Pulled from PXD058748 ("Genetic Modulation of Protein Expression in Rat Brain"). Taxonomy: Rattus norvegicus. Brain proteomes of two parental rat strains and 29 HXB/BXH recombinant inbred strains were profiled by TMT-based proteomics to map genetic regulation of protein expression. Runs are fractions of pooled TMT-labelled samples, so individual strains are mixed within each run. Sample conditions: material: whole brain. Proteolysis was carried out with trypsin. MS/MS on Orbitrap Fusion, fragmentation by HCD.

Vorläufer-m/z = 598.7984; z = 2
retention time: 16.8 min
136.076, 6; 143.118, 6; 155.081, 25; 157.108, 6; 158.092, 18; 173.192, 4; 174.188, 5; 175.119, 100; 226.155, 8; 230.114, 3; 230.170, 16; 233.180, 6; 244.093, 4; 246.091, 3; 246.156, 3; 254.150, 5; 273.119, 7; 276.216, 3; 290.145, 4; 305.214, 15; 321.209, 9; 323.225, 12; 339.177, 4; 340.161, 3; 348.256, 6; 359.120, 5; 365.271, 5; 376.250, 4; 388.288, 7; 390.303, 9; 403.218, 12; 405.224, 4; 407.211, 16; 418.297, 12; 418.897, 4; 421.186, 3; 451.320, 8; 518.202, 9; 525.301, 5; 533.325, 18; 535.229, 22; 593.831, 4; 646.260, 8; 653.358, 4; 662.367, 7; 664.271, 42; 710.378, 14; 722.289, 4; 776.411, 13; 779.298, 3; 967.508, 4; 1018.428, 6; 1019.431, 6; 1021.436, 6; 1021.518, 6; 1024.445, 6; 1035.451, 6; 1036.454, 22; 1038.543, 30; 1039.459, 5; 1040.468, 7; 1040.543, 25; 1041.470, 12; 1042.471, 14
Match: [TMTpro]-IDENMDR
ID confidence: confident
Chemical formula: C42[13C]7H82N12[15N]2O18S
Monoisotopic mass: 1195.5828 Da
Intensity explained: 45%
Cleavages seen: 6 of 6
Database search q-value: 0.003
Protein: Spectrin repeat containing nuclear envelope protein 1 (Syne1, A0ABK0LEP2)
Observed mass: 1195.582 Da
Residues the ladder does not order: none
Assignments:
y1-H2O 157.108
y1-NH3 158.092
y1 175.119
internal EN 244.093
internal NM 246.091
y2-NH3 273.119
y2 290.145
intact tag 305.214
internal DEN 359.120
a1 390.303
b1 418.297
y3 421.186
y4-NH3 518.202
b2 533.325
y4 535.229
y5-H2O 646.260
b3 662.367
y5 664.271
b4 776.411
y6 779.298